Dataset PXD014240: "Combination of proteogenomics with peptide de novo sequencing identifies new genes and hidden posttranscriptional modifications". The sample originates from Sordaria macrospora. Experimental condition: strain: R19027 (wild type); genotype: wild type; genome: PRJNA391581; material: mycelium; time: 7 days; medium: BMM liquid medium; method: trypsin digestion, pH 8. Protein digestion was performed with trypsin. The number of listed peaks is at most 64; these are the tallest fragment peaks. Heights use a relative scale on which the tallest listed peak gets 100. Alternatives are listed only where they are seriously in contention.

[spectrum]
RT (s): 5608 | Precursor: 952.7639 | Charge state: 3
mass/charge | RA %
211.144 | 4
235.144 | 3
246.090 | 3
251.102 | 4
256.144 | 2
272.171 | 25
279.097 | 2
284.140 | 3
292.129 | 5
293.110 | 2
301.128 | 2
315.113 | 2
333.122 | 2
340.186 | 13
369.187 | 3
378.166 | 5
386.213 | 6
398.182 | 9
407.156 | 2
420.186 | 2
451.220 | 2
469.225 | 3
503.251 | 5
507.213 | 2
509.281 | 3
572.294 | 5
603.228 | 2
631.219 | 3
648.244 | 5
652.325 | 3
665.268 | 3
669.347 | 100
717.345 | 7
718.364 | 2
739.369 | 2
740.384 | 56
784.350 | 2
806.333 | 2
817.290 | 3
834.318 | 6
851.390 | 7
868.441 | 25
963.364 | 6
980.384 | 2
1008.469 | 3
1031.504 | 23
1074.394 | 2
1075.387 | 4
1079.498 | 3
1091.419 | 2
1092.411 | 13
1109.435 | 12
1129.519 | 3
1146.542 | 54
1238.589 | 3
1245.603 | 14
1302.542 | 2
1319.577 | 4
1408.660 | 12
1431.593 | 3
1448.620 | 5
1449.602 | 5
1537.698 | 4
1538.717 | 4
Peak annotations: y2 at 272.171, y3 at 386.213, y4 at 572.294, y5 at 669.347, y6 at 740.384, y7 at 868.441, y8 at 1031.504, y9 at 1146.542, y10 at 1245.603, y11 at 1408.660, y12 at 1537.698, b2 at 246.090, b3 at 333.122, b6 at 665.268, b8 at 980.384, b9 at 1109.435, b11 at 1319.577, b12 at 1448.620, y3-NH3 at 369.187, y5-NH3 at 652.325, y9-NH3 at 1129.519, b3-H2O at 315.113, b6-NH3 at 648.244, b7-NH3 at 834.318, b8-NH3 at 963.364, b9-H2O at 1091.419, b9-NH3 at 1092.411, b11-NH3 at 1302.542, b12-NH3 at 1431.593, int(PI) at 211.144, int(DY-CO) at 251.102, int(PW-CO) at 256.144, int(DY) at 279.097, int(PW) at 284.140, int(YQ) at 292.129, int(EY) at 293.110, int(NW) at 301.128, int(EPI) at 340.186, int(YVD) at 378.166, int(PWN) at 398.182, int(DYQ) at 407.156, int(NSFA) at 420.186, int(PIEY) at 503.251, int(PIEYVD) at 717.345
Call: MNSFANWEEPIEYVDYQAPWNPR
Match probability: 0.99
Formula: C131H178N32O39S
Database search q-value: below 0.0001
Protein's organism: Sordaria macrospora
Neutral mass: 2855.270 Da
Residues the ladder does not order: M1-N2, F4-N6, W7-E8, P10-I11, P22-R23